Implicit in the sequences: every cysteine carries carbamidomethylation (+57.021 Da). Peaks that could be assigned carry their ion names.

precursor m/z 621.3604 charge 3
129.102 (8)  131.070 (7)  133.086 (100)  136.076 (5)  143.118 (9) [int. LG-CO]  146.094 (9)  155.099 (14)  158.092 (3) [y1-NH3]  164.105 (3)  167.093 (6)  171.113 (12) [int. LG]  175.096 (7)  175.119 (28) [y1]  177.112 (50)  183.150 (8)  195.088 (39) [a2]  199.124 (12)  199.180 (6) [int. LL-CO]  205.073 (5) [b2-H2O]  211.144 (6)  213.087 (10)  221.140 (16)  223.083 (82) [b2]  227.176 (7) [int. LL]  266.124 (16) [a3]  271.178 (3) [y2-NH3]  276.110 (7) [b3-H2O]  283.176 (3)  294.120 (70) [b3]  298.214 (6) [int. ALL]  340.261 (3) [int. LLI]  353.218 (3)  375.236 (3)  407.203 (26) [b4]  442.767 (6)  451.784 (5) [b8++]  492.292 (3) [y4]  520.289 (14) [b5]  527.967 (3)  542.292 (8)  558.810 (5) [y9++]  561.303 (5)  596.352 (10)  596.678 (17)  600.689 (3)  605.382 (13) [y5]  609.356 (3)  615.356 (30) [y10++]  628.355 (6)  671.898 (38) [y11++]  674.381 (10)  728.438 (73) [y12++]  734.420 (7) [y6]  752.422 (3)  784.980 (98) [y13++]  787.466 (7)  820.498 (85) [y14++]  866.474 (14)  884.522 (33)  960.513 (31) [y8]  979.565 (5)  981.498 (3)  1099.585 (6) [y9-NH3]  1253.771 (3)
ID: (+27.99)-GHALLILRPEELGFLR
How sure: about even

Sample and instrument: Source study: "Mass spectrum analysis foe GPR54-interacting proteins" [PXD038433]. The specimen is from Mus musculus. Sample details: strain: RAW264.7; material: macrophage cell line whole-cell lysate; time: 20 minutes; extract: anti-Gpr54 immunoprecipitation, on-bead tryptic digest. Enzyme used for proteolysis: trypsin. Acquisition details: instrument Q Exactive, fragmentation HCD.